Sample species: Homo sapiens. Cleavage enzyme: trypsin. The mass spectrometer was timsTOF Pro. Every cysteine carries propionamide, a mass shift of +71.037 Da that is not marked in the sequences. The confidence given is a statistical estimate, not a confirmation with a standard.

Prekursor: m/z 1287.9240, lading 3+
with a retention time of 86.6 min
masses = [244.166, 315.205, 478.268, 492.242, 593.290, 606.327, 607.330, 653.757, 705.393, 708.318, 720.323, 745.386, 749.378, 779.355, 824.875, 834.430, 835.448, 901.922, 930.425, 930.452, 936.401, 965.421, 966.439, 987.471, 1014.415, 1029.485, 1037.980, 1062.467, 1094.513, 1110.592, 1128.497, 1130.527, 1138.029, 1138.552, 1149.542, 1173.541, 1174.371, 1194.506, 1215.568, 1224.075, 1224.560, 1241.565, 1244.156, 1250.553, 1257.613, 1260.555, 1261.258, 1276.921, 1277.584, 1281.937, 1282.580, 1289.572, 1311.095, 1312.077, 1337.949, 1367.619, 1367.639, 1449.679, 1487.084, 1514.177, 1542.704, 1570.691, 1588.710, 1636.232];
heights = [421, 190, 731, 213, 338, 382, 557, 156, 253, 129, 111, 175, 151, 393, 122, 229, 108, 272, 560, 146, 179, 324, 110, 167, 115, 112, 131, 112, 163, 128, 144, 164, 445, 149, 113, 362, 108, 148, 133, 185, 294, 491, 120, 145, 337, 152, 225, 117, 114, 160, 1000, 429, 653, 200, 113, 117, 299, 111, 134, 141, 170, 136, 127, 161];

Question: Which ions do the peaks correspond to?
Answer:
* 244.166 = y(2)
* 315.205 = y(3)
* 478.268 = y(4)
* 606.327 = y(5)
* 705.393 = y(6)
* 834.430 = y(7)
* 1110.592 = y(9)
* 1257.613 = y(10)
* 901.922 = y(15)++
* 930.425 = y(16)++
* 1094.513 = y(19)++
* 1138.029 = y(20)++
* 1173.541 = y(21)++
* 1224.075 = y(22)++
* 1311.095 = y(23)++
* 1367.639 = y(24)++
* 492.242 = b(4)
* 593.290 = b(5)
* 708.318 = b(6)
* 779.355 = b(7)
* 965.421 = b(9)
* 1128.497 = b(10)
* 1241.565 = b(11)
* 1542.704 = y(13)-NH3
* 1215.568 = y(22)-NH3++
* 1224.560 = b(11)-NH3
* 1570.691 = b(14)-NH3
* 1281.937 = parent-H2O+++

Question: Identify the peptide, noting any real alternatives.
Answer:
#1 SIQYTDAGEYICTASNTIGQDSQSM[+15.9949]YLEVQYAPK | 99%

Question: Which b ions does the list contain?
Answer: b4, b5, b6, b7, b9, b10 and b11.

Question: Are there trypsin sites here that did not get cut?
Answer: No, none.

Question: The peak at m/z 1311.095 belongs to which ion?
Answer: Peak m/z 1311.095 -> y(23)++: the last 23 residues (CTASNTIGQDSQSMYLEVQYAPK), charge 2+.